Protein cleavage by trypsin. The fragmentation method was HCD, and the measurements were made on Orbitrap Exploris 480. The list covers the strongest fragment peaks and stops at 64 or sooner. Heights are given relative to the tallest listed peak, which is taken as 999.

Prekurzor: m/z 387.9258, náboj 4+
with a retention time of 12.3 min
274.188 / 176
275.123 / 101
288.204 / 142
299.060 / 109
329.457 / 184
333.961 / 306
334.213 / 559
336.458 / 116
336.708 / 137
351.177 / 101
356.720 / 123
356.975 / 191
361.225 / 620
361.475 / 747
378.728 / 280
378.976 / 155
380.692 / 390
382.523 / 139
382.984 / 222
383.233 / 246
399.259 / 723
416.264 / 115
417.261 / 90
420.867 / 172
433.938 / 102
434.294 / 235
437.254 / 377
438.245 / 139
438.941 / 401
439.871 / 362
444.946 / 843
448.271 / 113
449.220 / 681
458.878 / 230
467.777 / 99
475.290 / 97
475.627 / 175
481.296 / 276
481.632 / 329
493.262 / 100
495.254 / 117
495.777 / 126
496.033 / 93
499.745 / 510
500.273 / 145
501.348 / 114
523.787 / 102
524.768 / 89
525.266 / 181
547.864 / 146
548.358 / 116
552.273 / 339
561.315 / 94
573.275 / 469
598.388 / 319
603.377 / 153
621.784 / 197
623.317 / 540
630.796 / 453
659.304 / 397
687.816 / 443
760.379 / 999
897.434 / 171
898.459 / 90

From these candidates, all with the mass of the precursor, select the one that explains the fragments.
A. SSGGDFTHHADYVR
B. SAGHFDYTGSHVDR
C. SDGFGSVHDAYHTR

The answer is SSGGDFTHHADYVR, option A. The b and y ion matches total 17 for A, 0 for B and 1 for C.

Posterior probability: 0.99
Annotated peaks: 274.188 y2; 275.123 int. HH; 380.692 y6++; 382.523 y9+++; 420.867 y10+++; 437.254 y3; 439.871 y11+++; 449.220 y7++; 458.878 y12+++; 499.745 y8++; 552.273 y4; 573.275 y9++; 621.784 y10-H2O++; 623.317 y5; 630.796 y10++; 659.304 y11++; 687.816 y12++; 760.379 y6; 897.434 y7